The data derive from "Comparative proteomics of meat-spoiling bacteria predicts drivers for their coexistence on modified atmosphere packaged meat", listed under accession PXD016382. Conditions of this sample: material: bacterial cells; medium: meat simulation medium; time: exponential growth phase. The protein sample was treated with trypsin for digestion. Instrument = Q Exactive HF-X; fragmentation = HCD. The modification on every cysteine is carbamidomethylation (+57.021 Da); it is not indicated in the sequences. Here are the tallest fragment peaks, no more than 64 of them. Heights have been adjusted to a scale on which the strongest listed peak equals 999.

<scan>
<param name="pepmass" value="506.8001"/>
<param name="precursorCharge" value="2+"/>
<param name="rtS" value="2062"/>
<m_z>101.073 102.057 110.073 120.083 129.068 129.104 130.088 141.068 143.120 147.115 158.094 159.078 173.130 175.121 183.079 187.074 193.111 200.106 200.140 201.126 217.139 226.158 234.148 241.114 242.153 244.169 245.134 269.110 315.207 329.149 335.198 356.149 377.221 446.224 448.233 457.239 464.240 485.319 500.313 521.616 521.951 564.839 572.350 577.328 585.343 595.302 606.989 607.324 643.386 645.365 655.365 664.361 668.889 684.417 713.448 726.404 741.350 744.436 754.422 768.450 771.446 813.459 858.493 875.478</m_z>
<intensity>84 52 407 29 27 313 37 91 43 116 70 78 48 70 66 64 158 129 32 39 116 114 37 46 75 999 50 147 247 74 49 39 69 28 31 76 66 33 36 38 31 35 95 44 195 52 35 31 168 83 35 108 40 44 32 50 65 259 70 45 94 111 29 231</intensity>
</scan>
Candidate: AGIQASGLPAK, 95%
Mods: none; Chemical formula: C44H77N13O14; Precursor mass error: +14.2 ppm; Matched intensity: 23%; Bond coverage: 7 of 10; Source protein: DUF218 domain-containing protein (CKN69_06940, A0A7Z8CYT2); Position in protein: 154-164; Protein's organism: Carnobacterium divergens; Precursor neutral mass: 1011.586 Da
Ion assignments: a2+ (101.073); b2+ (129.068); y1-H2O+ (129.104); y1-NH3+ (130.088); y1+ (147.115); y2-NH3+ (201.126); b3+ (242.153); y3+ (315.207); y8-H2O++ (377.221); y5+ (485.319); y6+ (572.350); y7+ (643.386); y8-NH3+ (754.422); y8+ (771.446)
Likely co-fragmented peptide: GEAKPEELSIETSK [z=3] - b2+ (187.074); y2+ (234.148); y3+ (335.198); y4+ (464.240); y5+ (577.328); y6+ (664.361); b7+ (741.350)